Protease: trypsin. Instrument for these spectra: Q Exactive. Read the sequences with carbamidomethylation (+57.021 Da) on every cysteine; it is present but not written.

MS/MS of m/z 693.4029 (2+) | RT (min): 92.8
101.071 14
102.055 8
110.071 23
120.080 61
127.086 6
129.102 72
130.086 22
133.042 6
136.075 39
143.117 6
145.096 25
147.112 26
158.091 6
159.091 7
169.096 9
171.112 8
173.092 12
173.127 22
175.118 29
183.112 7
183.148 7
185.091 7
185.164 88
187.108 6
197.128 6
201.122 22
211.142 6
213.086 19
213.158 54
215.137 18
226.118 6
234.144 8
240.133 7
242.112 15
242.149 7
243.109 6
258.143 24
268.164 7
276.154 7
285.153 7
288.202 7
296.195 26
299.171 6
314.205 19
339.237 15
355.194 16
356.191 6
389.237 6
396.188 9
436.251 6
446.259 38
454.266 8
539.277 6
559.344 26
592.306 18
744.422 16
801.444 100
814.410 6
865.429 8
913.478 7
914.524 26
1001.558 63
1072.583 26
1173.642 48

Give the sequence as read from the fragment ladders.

Given a precursor m/z of 693.4029 and a charge of 2+, the neutral mass equals 1384.791 Da.

Reading from the C-terminal end, the y series starts at water plus a proton (19.018):
y1 147.112: +128.094 = K
y2 276.154: +129.042 = E
y3 389.237: +113.083 = L/I
y4 446.259: +57.022 = G
y5 559.344: +113.085 = L/I
y7 744.422: +185.078 = a gap (could be A + N, or G + Q, in either order)
y8 801.444: +57.022 = G
y9 914.524: +113.080 = L/I
y10 1001.558: +87.034 = S
y12 1173.642: +172.084 = a gap (could be A + T, in either order)
What remains between the final y ion and the whole peptide (MH+)? 212.16 = a gap (could be L/I + V, in either order)

The b series goes from the N-terminus, and its starting value is a proton (1.007):
b2 213.158: +212.151 = a gap (could be L/I + V, in either order)
b3 314.205: +101.047 = T

Given the precursor mass, the b ion at 314.205 and the y ion at 1001.558 break bonds that are 71.04 apart: A

What the steps support is <gap 212.151>TASLG<gap 185.078>LGLEK; they leave the rest open. Mass does not tell L from I, so L stands for either.

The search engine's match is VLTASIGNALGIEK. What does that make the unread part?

The gap of 212.151 is VL, calculated 212.152.
The gap of 185.078 is NA, calculated 185.080.
Peptide mass: 1384.793 Da (calculated).

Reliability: 0.99
Identified fragments: 147.112: y1, 276.154: y2, 389.237: y3, 446.259: y4, 559.344: y5, 744.422: y7, 801.444: y8, 914.524: y9, 1001.558: y10, 1173.642: y12, 213.158: b2, 314.205: b3, 129.102: y1-H2O, 130.086: y1-NH3, 258.143: y2-H2O, 296.195: b3-H2O, 454.266: b5-H2O, 185.164: a2, 143.117: internal IG-CO, 145.096: internal TA-CO, 171.112: internal IG, 173.092: internal TA, 173.127: internal SI-CO, 183.112: internal SI-H2O, 197.128: internal LT-H2O, 201.122: internal SI, 215.137: internal LT, 242.149: internal ALG, 243.109: internal GNA, 285.153: internal IGN, 299.171: internal NAL, 356.191: internal IGNA, 102.055: immonium E